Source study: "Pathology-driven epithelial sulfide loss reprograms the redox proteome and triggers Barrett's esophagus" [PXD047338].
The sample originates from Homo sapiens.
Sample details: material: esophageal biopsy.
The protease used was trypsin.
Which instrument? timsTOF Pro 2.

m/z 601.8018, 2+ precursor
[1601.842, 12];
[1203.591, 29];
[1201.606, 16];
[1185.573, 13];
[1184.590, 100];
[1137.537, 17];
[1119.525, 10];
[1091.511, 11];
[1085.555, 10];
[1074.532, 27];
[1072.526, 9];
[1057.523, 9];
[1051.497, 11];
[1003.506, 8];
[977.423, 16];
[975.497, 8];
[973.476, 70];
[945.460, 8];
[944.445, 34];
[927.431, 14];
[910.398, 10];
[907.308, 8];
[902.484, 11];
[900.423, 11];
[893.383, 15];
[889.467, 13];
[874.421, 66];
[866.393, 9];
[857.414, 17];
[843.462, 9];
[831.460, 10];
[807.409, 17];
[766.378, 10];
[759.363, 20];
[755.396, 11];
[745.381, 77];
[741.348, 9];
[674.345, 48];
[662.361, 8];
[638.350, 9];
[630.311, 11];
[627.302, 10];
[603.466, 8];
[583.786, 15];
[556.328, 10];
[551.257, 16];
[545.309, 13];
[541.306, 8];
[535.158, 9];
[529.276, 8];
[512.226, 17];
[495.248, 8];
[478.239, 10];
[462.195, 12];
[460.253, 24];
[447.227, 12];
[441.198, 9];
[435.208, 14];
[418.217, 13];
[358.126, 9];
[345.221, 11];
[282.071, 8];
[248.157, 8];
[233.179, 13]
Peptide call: QTVEADVN(deam)GLR, very likely, 90%
Modifications: deamidation on N8 | Molecular formula: C49H83N15O20 | Intensity explained: 35% | Bond coverage: 7 of 10 | Protein's organism: Homo sapiens
Labelled peaks:
y7+	745.381
y9+	973.476
y8+	874.421
y6+	674.345
y10+	1074.532
y4+	460.253
y8-NH3+	857.414
b5-NH3+	512.226
y3+	345.221
y9-H2O++	478.239
b4-NH3+	441.198
y10-NH3+	1057.523